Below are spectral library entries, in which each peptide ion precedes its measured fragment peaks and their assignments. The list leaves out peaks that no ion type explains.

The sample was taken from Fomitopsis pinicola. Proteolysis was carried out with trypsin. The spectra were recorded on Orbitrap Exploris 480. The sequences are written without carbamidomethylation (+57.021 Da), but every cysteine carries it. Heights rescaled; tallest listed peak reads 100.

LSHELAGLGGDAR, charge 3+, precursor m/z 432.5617
158.092 : 16 [y1-NH3]
175.119 : 63 [y1]
229.130 : 13 [y2-NH3]
246.156 : 87 [y2]
361.186 : 16 [y3]
467.225 : 23 [b4]
475.226 : 100 [y5]
580.312 : 12 [b5]
680.368 : 10 [a7]
708.368 : 32 [b7]
Confidence in the match: high, 99%